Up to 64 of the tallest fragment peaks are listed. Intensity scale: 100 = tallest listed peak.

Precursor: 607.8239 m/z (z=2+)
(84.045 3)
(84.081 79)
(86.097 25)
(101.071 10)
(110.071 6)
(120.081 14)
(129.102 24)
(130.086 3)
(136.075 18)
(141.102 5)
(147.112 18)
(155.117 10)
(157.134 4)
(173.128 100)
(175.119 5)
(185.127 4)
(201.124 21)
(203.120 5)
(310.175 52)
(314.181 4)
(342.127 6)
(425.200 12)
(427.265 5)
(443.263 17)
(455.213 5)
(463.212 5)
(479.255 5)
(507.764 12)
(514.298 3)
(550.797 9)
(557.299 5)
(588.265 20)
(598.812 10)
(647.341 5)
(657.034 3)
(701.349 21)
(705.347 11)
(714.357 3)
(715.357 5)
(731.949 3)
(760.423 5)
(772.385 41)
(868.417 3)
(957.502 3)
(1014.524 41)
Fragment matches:
147.112 → y1
310.175 → y2
425.200 → y3
588.265 → y4
701.349 → y5
772.385 → y6
1014.524 → y7
507.764 → y7++
557.299 → y8++
201.124 → b2
443.263 → b3
514.298 → b4
129.102 → y1-H2O
130.086 → y1-NH3
173.128 → a2
598.812 → prec-H2O++
157.134 → internal AL-CO
185.127 → internal AL
314.181 → internal K[GG]A
427.265 → internal K[GG]AL
84.081 → imm. K-NH3
86.097 → imm. L/I
136.075 → imm. Y
Candidate peptides:
1. TVK[GG]ALYDYK (very strong)
PTMs: a diglycine remnant of ubiquitin on K3; Formula: C56H87N13O17; Theoretical neutral mass: 1213.6343 Da; Precursor error: -0.9 ppm; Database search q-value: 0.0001; From protein: 1-phosphatidylinositol 4,5-bisphosphate phosphodiesterase gamma-2 (Plcg2, Q8CIH5); Position in protein: 773-781; Species: Mus musculus; Order not fixed by the main ion series: none

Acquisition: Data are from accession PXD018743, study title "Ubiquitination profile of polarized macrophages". Biological source: Mus musculus. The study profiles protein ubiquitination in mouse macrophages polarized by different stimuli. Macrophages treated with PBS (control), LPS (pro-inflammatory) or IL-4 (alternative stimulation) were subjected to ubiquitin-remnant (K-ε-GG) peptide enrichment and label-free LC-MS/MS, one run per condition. Proteolysis was carried out with trypsin. Which instrument and fragmentation? Q Exactive and HCD.